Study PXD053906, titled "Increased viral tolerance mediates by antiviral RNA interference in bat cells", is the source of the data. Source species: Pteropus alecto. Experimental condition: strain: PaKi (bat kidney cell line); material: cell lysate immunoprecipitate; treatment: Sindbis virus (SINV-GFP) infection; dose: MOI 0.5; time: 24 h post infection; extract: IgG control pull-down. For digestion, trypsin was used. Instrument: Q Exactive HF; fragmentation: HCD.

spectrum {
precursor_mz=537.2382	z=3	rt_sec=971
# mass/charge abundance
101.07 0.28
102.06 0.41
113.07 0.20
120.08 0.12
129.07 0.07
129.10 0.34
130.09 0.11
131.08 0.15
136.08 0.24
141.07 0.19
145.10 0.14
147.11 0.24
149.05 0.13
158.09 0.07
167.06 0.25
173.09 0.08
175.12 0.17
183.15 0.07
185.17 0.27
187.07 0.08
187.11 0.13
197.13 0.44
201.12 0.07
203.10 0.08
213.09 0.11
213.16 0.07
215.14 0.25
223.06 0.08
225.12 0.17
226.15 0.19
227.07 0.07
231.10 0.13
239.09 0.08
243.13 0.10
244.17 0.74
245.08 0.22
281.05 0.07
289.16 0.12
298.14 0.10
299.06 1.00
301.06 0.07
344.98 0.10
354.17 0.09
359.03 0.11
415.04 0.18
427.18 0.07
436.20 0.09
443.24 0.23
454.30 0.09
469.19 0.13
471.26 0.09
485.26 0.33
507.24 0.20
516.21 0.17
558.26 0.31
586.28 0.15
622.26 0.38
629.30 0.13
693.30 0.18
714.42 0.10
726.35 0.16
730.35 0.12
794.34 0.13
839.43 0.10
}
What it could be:
1) ELEDVTETADAM[+15.9949]NR, probability 99%
Calculated monoisotopic mass: 1608.6937 Da
Precursor error: -0.6 ppm
From protein: Myosin-9 (PAL_GLEAN10015410, L5KG11)
Species: Pteropus alecto
Measured neutral mass: 1608.693 Da
Peak labels:
ion	m/z
a1+	102.06
y1-NH3+	158.09
y1+	175.12
a2+	215.14
b2-H2O+	225.12
b2+	243.13
y2+	289.16
b3-H2O+	354.17
y3+	436.20
y4-CH4SO+	443.24
b4-H2O+	469.19
y4+	507.24
y5+	622.26
y6-CH4SO+	629.30
y6+	693.30
y7-CH4SO+	730.35
y7+	794.34